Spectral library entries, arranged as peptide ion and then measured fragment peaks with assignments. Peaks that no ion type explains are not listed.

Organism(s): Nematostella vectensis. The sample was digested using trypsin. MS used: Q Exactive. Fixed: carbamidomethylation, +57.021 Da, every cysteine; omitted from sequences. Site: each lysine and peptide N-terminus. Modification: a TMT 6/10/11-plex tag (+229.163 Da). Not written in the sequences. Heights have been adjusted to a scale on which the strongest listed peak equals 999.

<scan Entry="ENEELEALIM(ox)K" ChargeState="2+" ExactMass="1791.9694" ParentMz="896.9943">
<masses>230.17 331.22 359.21 376.27 459.31 473.26 523.31 572.40 574.30 602.30 685.48 703.35 731.34 756.52 844.42 885.56 945.47 973.46 998.64 1044.50 1127.68 1129.59 1157.59 1242.68 1270.67 1353.71</masses>
<heights>999 175 350 565 483 121 131 327 138 205 195 90 426 198 266 145 93 445 108 643 80 91 691 196 347 79</heights>
<ann>"whole tag" "a1" "b1" "y1" "y2-CH4SO" "b2" "y2" "y3-CH4SO" "a3" "b3" "y4-CH4SO" "a4" "b4" "y5-CH4SO" "b5" "y6-CH4SO" "a6" "b6" "y7-CH4SO" "b7" "y8-CH4SO" "a8" "b8" "a9" "b9" "b10-CH4SO"</ann>
</scan>
Conf.: 99%

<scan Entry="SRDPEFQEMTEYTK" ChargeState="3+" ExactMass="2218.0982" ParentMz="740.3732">
<masses>101.07 102.05 104.05 120.08 136.08 230.17 231.10 376.27 477.32 571.30 588.33 640.38 751.42 769.43 786.43 797.40 814.42 870.47 933.49 944.46 961.49 1001.51 1061.56 1089.55 1130.56 1190.60 1218.59 1321.63 1349.63 1432.67 1450.68 1561.71 1579.72 1631.78</masses>
<heights>96 92 130 251 140 466 88 432 544 172 914 627 109 378 187 231 372 483 150 106 197 251 229 418 115 494 999 89 246 135 163 98 206 96</heights>
<ann>"imm. Q" "imm. E" "imm. M" "imm. F" "imm. Y" "whole tag" "internal TE" "y1" "y2" "b3-NH3" "b3" "y3" "y4-H2O" "y4" "a5" "b5-NH3" "b5" "y5" "a6" "b6-NH3" "b6" "y6" "a7" "b7" "y7" "a8" "b8" "a9" "b9" "b10-H2O" "b10" "b11-H2O" "b11" "y11"</ann>
</scan>
Conf.: 99%

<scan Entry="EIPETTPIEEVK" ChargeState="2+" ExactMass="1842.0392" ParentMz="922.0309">
<masses>230.17 331.22 340.19 359.21 376.27 444.30 472.30 475.34 604.38 733.43 913.52 943.56 1371.75</masses>
<heights>675 210 73 999 446 340 824 160 113 100 95 270 283</heights>
<ann>"whole tag" "a1" "internal IPE" "b1" "y1" "a2" "b2" "y2" "y3" "y4" "precursor-NH3 2+" "y6" "y10"</ann>
</scan>
Conf.: 99%

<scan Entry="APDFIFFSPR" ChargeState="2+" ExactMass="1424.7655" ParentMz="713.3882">
<masses>112.09 120.08 158.09 175.12 213.09 230.17 255.14 261.16 272.17 273.21 301.21 342.18 359.20 360.15 473.24 506.27 513.29 653.34 660.35 745.44 773.44 913.49 920.50 1028.52 1067.57 1125.57 1136.59 1154.60</masses>
<heights>59 511 51 180 110 999 388 46 178 587 643 98 62 183 66 63 383 100 298 75 334 544 214 81 66 671 46 68</heights>
<ann>"imm. R-NH3" "imm. F" "y1-NH3" "y1" "internal PD" "whole tag" "y2-NH3" "internal FI" "y2" "a1" "b1" "y3-NH3" "y3" "internal PDF" "internal PDFI" "y4" "b3" "y5" "b4" "a5" "b5" "y7" "b6" "y8" "b7" "y9" "b8-H2O" "b8"</ann>
</scan>
Conf.: 99%